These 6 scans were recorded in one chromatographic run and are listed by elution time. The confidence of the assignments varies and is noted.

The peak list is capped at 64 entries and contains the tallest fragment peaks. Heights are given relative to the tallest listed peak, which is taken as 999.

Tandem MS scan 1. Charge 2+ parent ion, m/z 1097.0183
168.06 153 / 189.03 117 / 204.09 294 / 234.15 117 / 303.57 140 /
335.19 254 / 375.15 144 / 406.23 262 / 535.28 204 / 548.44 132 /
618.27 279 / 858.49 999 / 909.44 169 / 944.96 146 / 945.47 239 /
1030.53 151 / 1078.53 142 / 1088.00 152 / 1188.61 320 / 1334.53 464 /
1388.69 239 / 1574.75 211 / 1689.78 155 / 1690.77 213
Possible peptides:
1) SSEAKDGEEAGTGDPLLEATSK as its M+1 isotope	confident
Theoretical neutral mass: 2191.0128 Da; Neutral mass: 2192.022 Da (M+1 peak)
What each peak is: 234.15 [y2], 335.19 [y3], 375.15 [b4], 406.23 [y4], 535.28 [y5], 618.27 [b6], 858.49 [y8], 909.44 [y18^2], 944.96 [y19^2], 945.47 [y19^2+i], 1030.53 [y10], 1088.00 [p-17^2], 1188.61 [y12], 1334.53 [b14], 1388.69 [y14], 1574.75 [y16], 1689.78 [y17], 1690.77 [y17+i]

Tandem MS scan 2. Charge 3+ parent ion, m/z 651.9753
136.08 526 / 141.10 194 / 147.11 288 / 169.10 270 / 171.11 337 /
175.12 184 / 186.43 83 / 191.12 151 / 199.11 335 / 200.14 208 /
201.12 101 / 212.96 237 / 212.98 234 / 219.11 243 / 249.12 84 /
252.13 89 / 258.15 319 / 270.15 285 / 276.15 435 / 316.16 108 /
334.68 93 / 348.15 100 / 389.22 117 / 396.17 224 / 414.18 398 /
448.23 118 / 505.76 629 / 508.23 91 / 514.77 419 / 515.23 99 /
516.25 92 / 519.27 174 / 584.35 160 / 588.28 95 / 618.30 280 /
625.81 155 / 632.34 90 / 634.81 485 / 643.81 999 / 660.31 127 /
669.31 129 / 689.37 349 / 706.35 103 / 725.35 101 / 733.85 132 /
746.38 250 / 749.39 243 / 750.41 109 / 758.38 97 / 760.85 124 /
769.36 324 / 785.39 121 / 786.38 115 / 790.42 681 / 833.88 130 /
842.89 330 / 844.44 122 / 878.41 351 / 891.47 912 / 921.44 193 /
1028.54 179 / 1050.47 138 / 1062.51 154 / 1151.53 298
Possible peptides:
1) TPAFAESVTEGDVRW[+31.9898]EK	fairly confident
Theoretical neutral mass: 1952.9116 Da; Neutral mass: 1952.904 Da
What each peak is: 147.11 [y1], 171.11 [a2], 199.11 [b2], 252.13 [b3-18], 258.15 [y2-18], 270.15 [b3], 276.15 [y2], 316.16 [int PAF], 348.15 [int FAE], 516.25 [int PAFAE], 618.30 [y16^3], 625.81 [y10^2], 660.31 [y11-18^2], 669.31 [y11^2], 733.85 [y12^2], 749.39 [y5], 760.85 [y13-17^2], 769.36 [y13^2], 842.89 [y14^2], 878.41 [y15^2], 921.44 [y7], 1050.47 [y8], 1151.53 [y9]

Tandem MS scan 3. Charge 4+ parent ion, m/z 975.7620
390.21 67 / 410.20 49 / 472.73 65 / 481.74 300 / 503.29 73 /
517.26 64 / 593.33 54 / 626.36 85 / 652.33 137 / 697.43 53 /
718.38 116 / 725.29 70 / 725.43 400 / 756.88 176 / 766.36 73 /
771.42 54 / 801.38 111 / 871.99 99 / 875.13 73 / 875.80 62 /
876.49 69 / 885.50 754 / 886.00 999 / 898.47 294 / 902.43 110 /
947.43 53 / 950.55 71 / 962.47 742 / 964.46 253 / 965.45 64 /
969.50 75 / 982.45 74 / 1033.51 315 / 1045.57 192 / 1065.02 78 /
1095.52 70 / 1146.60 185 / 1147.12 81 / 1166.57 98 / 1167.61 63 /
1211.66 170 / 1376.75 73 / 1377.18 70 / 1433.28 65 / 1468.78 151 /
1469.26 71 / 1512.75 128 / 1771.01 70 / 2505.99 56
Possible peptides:
1) RVEIQVPKPAEGPASPIPPQ[+0.9840]SLENSELAPM[+15.9949]SQLQSR as its M+2 isotope	leaning
2) RVEIQVPKPAEGPASPIPPQSLEN[+0.9840]SELAPM[+15.9949]SQLQSR as its M+2 isotope	doubtful
3) RVEIQVPKPAEGPASPIPPQSLENSELAPM[+15.9949]SQLQSR as its M+3 isotope	doubtful
Deamidation and a 13C precursor both add about 1 Da.
Neutral mass: 3899.019 Da (M+2 peak)
What each peak is under the best match: 390.21 [y3], 472.73 [y8-18^2], 481.74 [y8^2], 503.29 [y4], 517.26 [y9^2], 626.36 [b5], 718.38 [y6], 725.43 [b6], 771.42 [b15-18^2], 875.13 [b25^3], 876.49 [b17-18^2], 885.50 [b17^2], 886.00 [b17^2+i], 962.47 [y8], 1033.51 [y9], 1065.02 [y19^2], 1146.60 [y10], 1147.12 [b22^2], 1211.66 [b23^2], 1468.78 [b28^2]

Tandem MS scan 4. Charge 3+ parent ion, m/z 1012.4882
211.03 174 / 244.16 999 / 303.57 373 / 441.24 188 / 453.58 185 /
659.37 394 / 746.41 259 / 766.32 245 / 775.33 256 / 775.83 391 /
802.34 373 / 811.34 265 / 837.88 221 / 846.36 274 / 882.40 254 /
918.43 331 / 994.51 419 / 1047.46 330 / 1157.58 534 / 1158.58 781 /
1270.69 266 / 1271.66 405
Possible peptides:
1) ASTTHC[+71.0371]FVETGSQEAAAIYFTSGTSGLPK as its M+3 isotope	fairly confident
Theoretical neutral mass: 3031.4233 Da; Neutral mass: 3034.443 Da (M+3 peak)
What each peak is: 244.16 [y2], 659.37 [y7], 746.41 [y8], 766.32 [b14-18^2], 775.33 [b14^2], 775.83 [b14^2+i], 802.34 [b15-17^2], 846.36 [b16^2], 918.43 [b8], 994.51 [y10], 1047.46 [b9], 1157.58 [y11], 1158.58 [y11+i], 1270.69 [y12]

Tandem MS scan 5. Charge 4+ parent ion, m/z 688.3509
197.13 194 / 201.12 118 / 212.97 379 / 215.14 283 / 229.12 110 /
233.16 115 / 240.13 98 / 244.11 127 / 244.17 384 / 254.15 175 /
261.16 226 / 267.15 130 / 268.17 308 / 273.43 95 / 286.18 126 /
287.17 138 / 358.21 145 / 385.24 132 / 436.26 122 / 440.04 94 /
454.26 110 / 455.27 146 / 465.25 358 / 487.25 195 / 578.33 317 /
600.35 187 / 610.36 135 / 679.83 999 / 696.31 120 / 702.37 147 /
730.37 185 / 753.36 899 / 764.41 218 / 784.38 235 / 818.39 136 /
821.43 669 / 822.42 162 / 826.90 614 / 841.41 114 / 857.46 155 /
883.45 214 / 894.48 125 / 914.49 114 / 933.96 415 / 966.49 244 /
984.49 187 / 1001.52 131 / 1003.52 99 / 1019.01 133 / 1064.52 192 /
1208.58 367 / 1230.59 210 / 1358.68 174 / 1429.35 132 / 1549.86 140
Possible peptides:
1) GSGLDSPVAVTIFFGANDSALKDENPK as its M+1 isotope	confident
Theoretical neutral mass: 2748.3606 Da; Neutral mass: 2749.374 Da (M+1 peak)
What each peak is: 197.13 [int PV], 201.12 [int VT], 215.14 [int TI], 229.12 [int LD], 244.17 [y2], 268.17 [int PVA], 358.21 [y3], 385.24 [int AVTI], 465.25 [int IFFG], 487.25 [y4], 679.83 [y13^2], 730.37 [y6], 753.36 [y14^2], 784.38 [b9], 818.39 [y15-17^2], 826.90 [y15^2], 883.45 [b10], 914.49 [y8], 933.96 [y17^2], 966.49 [b11-18], 984.49 [b11], 1001.52 [y9], 1019.01 [y19^2], 1230.59 [y11], 1358.68 [y13]

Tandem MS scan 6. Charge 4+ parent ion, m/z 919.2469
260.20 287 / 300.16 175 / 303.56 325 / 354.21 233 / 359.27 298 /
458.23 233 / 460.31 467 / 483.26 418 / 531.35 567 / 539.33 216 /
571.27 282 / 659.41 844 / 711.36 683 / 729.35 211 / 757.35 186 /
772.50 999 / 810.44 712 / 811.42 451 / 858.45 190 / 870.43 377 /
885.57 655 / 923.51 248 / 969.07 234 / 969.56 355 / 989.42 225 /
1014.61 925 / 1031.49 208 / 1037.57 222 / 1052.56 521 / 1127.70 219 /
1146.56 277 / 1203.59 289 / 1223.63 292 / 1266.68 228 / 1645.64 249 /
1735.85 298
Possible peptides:
1) VVAGDEWLFEGPGTYIPQKEVEVIEIIQATVIK as its M+3 isotope	fairly confident
Theoretical neutral mass: 3669.9546 Da; Neutral mass: 3672.958 Da (M+3 peak)
What each peak is: 260.20 [y2], 359.27 [y3], 460.31 [y4], 483.26 [int PQKE], 531.35 [y5], 571.27 [b6], 659.41 [y6], 711.36 [int PQKEVE], 757.35 [b7], 772.50 [y7], 870.43 [b8], 885.57 [y8], 969.07 [y17^2], 1014.61 [y9], 1127.70 [y10], 1146.56 [b10]

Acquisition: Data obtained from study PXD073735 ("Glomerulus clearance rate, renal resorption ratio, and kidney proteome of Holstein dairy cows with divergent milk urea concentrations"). The sample is from Bos taurus. Conditions of this sample: strain: German Holstein; material: kidney cortex and medulla; medium: total mixed ration, 15% crude protein. Enzyme: trypsin. Recorded on Q Exactive HF.